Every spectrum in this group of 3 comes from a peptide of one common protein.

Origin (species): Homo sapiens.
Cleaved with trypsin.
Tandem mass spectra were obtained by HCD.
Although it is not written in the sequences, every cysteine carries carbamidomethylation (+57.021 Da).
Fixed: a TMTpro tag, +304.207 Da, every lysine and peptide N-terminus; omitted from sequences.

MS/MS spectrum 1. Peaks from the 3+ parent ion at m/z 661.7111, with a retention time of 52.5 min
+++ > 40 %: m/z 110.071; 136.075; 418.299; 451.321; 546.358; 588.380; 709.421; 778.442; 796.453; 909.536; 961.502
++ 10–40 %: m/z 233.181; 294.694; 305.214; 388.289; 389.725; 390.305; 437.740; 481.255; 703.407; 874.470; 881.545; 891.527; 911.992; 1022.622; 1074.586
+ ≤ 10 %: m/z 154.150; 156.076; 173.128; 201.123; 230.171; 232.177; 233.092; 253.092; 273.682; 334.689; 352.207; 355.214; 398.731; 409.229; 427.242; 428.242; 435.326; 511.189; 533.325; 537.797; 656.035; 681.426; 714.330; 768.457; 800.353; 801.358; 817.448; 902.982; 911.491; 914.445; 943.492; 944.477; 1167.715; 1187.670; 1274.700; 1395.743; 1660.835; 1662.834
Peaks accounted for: 451.321 [y1 +K], 588.380 [y2 +H], 294.694 [y2²⁺], 703.407 [y3 +D], 352.207 [y3²⁺], 817.448 [y4 +N], 409.229 [y4²⁺], 874.470 [y5 +G], 437.740 [y5²⁺], 961.502 [y6 +S], 481.255 [y6²⁺], 1074.586 [y7 +L], 537.797 [y7²⁺], 1187.670 [y8 +I], 1274.700 [y9 +S], 418.299 [b1 +L], 546.358 [b2 +Q], 709.421 [b3 +Y], 796.453 [b4 +S], 909.536 [b5 +I], 1022.622 [b6 +L], 1395.743 [b10], 943.492 [y6-H2O], 944.477 [y6-NH3], 778.442 [b4-H2O], 891.527 [b5-H2O], 390.305 [a1], 681.426 [a3], 768.457 [a4], 881.545 [a5], 656.035 [p-NH3³⁺], 173.128 [internal-SI-CO], 201.123 [internal-SI], 253.092 [internal-DH], 110.071 [immonium H], 136.075 [immonium Y], 305.214 [intact tag]
Proposed sequence: LQYSILSGNDHK
How sure: firm
Close rivals: none close

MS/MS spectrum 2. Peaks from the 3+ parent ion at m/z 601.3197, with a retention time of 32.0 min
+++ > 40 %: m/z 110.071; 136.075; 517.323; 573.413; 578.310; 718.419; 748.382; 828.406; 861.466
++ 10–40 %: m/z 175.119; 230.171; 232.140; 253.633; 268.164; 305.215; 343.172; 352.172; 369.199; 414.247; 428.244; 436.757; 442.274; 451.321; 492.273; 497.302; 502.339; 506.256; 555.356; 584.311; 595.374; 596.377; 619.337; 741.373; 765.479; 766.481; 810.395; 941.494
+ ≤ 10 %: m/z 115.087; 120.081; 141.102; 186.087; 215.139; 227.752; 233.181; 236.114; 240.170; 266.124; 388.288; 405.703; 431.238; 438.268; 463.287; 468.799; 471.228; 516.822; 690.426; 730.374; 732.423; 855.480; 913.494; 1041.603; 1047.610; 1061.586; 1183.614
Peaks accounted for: 175.119 [y1 +R], 232.140 [y2 +G], 369.199 [y3 +H], 506.256 [y4 +H], 253.633 [y4²⁺], 619.337 [y5 +I], 748.382 [y6 +E], 861.466 [y7 +L], 431.238 [y7²⁺], 1061.586 [y9 +SI], 463.287 [b2 +GT], 578.310 [b3 +D], 741.373 [b4 +Y], 828.406 [b5 +S], 941.494 [b6 +I], 1183.614 [b8 +LE], 352.172 [y3-NH3], 730.374 [y6-H2O], 810.395 [b5-H2O], 913.494 [a6], 110.071 [immonium H], 136.075 [immonium Y], 305.215 [intact tag]
Proposed sequence: GTDYSILEIHHGR
How sure: firm
Close rivals: none close

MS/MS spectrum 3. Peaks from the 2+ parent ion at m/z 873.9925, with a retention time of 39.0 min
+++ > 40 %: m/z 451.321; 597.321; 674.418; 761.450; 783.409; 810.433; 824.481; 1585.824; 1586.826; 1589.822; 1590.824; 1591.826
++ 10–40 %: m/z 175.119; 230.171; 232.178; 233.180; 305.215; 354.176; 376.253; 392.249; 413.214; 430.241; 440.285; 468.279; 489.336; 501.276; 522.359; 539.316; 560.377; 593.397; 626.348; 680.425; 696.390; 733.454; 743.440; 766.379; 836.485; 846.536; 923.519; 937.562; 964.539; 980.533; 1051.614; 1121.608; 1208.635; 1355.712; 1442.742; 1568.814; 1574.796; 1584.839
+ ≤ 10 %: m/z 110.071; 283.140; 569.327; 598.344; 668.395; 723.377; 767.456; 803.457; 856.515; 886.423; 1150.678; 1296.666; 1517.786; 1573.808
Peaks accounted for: 451.321 [y1 +K], 522.359 [y2 +A], 593.397 [y3 +A], 680.425 [y4 +S], 767.456 [y5 +S], 824.481 [y6 +G], 937.562 [y7 +I], 1051.614 [y8 +N], 1150.678 [y9 +V], 468.279 [b1 +Y], 597.321 [b2 +E], 696.390 [b3 +V], 810.433 [b4 +N], 923.519 [b5 +I], 980.533 [b6 +G], 1296.666 [b10], 440.285 [a1], 569.327 [a2], 668.395 [a3], 305.215 [intact tag]
Proposed sequence: YEVNIGSSAAK
How sure: good
Close rivals: none close

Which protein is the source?
Protocadherin Fat 1 (FAT1, Q14517).